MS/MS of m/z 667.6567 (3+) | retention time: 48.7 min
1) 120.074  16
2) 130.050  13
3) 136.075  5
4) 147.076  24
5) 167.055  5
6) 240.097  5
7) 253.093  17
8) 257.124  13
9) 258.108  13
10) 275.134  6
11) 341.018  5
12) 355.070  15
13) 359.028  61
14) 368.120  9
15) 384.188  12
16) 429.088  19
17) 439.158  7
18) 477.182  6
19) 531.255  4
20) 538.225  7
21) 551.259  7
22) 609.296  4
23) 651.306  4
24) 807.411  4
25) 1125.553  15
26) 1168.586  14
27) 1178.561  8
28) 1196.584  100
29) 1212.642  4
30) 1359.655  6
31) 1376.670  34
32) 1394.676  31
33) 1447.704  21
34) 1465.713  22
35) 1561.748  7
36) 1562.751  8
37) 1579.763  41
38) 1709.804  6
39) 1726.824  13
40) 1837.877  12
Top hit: DHDAVLRFNGAPTANFQQ
Chance of being right: 99%
Could also be: none found
Modifications: none; Error: -0.9 ppm; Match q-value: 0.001; From protein: Beta-galactoside alpha-2,6-sialyltransferase 1 (ST6GAL1, P15907); Location: 204-221; Taxon: Homo sapiens; Residues the ladder does not order: D1-H2, F8-G10, P12-T13
Fragment annotation: y1-NH3 130.050; y1 147.076; b2 253.093; y2-H2O 257.124; y2-NH3 258.108; y2 275.134; b3 368.120; PTAN internal 384.188; b4 439.158; PTANF internal 531.255; b5 538.225; b6 651.306; b7 807.411; b10 1125.553; a11 1168.586; b11-H2O 1178.561; b11 1196.584; b13-H2O 1376.670; b13 1394.676; b14-H2O 1447.704; b14 1465.713; b15-H2O 1561.748; b15-NH3 1562.751; b15 1579.763; b16-NH3 1709.804; b16 1726.824; b17-NH3 1837.877

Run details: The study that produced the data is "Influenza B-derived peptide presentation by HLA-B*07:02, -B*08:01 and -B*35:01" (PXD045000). The biological material was derived from Homo sapiens. Sample conditions: strain: C1R.B*07:02; material: B-lymphoblastoid cells; genotype: transfected with HLA-B*07:02; treatment: uninfected; extract: HLA class I peptides immunopurified with W6/32 antibody; fraction: pool 7. Undigested sample; no protease applied. The mass spectrometer was Q Exactive.